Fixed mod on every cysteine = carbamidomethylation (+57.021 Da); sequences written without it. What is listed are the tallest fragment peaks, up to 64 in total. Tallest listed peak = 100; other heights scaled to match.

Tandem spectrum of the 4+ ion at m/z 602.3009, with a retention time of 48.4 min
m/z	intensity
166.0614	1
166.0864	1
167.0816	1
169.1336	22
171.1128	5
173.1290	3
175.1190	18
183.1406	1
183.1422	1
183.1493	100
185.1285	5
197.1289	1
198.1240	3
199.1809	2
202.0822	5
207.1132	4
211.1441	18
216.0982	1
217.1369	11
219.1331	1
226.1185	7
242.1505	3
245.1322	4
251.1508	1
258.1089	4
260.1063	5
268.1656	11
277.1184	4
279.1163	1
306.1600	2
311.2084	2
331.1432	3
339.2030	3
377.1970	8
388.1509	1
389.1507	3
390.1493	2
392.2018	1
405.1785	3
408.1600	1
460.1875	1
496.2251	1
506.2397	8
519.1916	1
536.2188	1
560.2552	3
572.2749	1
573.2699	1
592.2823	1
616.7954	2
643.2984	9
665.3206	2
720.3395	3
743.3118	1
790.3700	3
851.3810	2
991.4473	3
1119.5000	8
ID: LAMQEFMILPIGASNFHEAMR
Match confidence: 99%
Other possibilities: none close
Modifications: none; Monoisotopic mass: 2405.1694 Da; Mass error: +2.1 ppm; Matched intensity: 34%
Fragment annotation: 175.1190 [y1], 268.1656 [internal PIG], 643.2984 [y5], 506.2397 [y4], 1119.5000 [y10], 377.1970 [y3], 185.1285 [b2], 560.2552 [y10++], 790.3700 [y6], 991.4473 [y8], 405.1785 [internal QEF], 339.2030 [internal PIGA], 720.3395 [b6], 331.1432 [internal AMQ], 242.1505 [internal IGA], 389.1507 [internal MQE], 306.1600 [y2], 616.7954 [y11++], 851.3810 [b7], 665.3206 [y12++], 390.1493 [internal EFM-H2O], 573.2699 [b5], 460.1875 [internal AMQE], 408.1600 [internal EFM], 536.2188 [internal MQEF], 216.0982 [internal GAS], 496.2251 [y8++], 392.2018 [internal FMI]

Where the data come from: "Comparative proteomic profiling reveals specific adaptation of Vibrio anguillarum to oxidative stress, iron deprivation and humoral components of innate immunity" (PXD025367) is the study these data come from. Experimental condition: organism: Vibrio anguillarum. Proteins were proteolysed with trypsin. Run on Q Exactive, fragmented with HCD.